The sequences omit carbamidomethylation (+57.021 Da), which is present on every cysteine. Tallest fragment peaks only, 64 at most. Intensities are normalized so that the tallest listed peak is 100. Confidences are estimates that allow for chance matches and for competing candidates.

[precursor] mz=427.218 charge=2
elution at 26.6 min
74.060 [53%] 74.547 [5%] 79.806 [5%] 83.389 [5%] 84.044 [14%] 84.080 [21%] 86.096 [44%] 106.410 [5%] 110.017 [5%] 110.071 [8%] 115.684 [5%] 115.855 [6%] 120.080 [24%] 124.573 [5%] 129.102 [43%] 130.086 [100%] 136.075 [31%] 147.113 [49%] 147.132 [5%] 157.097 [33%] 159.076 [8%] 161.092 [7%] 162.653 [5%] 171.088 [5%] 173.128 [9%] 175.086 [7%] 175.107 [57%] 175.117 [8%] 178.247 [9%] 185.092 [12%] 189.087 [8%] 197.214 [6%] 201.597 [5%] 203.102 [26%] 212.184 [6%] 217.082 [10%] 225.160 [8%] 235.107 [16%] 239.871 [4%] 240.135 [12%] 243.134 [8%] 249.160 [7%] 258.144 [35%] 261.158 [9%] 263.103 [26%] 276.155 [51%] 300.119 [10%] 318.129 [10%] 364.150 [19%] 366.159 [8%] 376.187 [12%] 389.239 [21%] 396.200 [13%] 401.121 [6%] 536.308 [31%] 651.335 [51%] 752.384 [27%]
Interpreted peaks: 130.09 = y1-17; 175.11 = a2; 74.06 = a1; 276.16 = y2; 651.34 = y5; 147.11 = y1; 86.10 = Imm-L/I; 129.10 = y1-18; 258.14 = y2-18; 536.31 = y4; 752.38 = y6; 203.10 = b2; 263.10 = internal-DF; 120.08 = Imm-F; 389.24 = y3; 84.08 = Imm-K-17; 364.15 = internal-TDF; 235.11 = internal-DF-28; 84.04 = Imm-E-18; 185.09 = b2-18; 376.19 = internal-DFI; 300.12 = b3-18; 318.13 = b3; 217.08 = internal-TD; 261.16 = internal-FI; 243.13 = internal-IE; 189.09 = internal-TD-28
Leading candidate: TTDFIEK - confident
Theoretical neutral mass: 852.4229 Da
Matched intensity: 76%
Cleavages seen: 6 of 6
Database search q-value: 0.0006
Residues the ladder does not order: none

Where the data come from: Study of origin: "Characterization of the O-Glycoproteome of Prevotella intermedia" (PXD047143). The sample is from Prevotella intermedia ATCC 25611 = DSM 20706. Recorded for this sample: strain: ATCC 25611. Proteins were cut into peptides with trypsin. Instrument: Orbitrap Fusion Lumos.